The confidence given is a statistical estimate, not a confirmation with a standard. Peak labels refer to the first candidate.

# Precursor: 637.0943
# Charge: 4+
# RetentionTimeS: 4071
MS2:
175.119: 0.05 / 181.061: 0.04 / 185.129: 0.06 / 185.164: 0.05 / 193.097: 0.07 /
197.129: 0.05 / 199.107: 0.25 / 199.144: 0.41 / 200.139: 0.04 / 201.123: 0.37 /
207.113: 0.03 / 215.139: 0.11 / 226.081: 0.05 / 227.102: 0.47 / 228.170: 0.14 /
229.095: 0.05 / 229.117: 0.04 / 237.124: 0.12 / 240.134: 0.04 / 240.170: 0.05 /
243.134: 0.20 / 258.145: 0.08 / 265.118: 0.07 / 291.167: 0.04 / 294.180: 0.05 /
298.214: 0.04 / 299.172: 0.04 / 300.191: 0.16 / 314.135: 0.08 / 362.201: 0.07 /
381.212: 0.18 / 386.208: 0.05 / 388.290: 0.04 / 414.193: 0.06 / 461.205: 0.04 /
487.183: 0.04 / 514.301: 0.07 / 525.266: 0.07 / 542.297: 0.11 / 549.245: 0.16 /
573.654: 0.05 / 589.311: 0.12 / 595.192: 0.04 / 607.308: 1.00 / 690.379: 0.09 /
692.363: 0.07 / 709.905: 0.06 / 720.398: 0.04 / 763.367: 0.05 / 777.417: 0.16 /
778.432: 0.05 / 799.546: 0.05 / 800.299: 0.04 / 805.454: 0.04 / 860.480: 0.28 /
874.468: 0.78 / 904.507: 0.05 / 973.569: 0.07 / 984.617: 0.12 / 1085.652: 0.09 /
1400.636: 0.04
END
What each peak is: 294.180 y2, 381.212 y3, 607.308 y5, 720.398 y6, 777.417 y7, 874.468 y8, 228.170 b2, 692.363 b6, 805.454 b7, 904.507 b8, 314.135 int. PES, 461.205 int. PESF
Sequence: VKTYEAIVKGENIPEPGIPESFK
Reliability: 0.90
Also possible: n/a
Mods: none | Molecular formula: C117H185N27O36 | Precursor mass error: +0.2 ppm | Cleavages seen: 10 of 22 | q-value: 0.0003 | From protein: DNA-directed RNA polymerase subunit beta (rpoB, A0A0B6AKT8) | Position in protein: 1107-1129 | Measured neutral mass: 2544.348 Da | Order not shown by the fragments: V1-K2, T3-A6, K9-E15, P19-E20, F22-K23

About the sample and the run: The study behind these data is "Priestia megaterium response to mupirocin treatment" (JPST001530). Species sampled: Priestia megaterium NBRC 15308 = ATCC 14581. Sample conditions: strain: NBRC 15308 (ATCC 14581). Digest: trypsin. MS instrument: Q Exactive.